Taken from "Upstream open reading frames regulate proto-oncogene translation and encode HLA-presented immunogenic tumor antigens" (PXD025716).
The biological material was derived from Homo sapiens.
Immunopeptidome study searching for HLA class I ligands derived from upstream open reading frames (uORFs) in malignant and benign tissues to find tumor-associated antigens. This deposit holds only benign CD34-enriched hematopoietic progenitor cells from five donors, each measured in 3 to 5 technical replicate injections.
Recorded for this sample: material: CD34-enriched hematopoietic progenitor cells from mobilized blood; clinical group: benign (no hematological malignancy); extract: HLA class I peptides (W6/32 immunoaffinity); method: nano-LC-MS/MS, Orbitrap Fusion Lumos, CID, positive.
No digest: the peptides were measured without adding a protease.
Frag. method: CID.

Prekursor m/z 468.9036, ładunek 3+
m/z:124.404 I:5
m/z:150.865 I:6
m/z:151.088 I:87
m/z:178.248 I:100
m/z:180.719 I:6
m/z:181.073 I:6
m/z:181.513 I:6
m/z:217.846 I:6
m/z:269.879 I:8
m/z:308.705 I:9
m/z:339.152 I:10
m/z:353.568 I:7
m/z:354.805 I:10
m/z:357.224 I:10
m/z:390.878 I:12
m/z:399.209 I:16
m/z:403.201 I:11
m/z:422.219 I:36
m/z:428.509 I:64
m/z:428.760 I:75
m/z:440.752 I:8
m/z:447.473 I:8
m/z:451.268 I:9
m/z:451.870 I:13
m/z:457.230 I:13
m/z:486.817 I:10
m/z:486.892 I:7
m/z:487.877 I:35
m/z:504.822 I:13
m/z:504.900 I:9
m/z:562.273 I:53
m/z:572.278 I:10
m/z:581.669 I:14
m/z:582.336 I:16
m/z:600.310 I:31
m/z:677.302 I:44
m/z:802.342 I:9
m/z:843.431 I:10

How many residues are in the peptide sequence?
A total of 11 residues.

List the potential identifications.
RSINEKDYHSR
Assignment confidence: 99%

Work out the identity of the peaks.
339.152 is y5 2+, 357.224 is b3, 399.209 is y3, 403.201 is y6 2+, 422.219 is b7 2+, 562.273 is y4, 572.278 is b9 2+, 600.310 is b5, 677.302 is y5, 843.431 is b7

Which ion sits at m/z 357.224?
At m/z 357.224 the ion is b3, which denotes the first 3 residues (RSI), charge 1+.

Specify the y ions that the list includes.
y3, y4, y5 and y6.

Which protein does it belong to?
Dual specificity protein kinase CLK1 (CLK1, P49759), residues 60 to 70.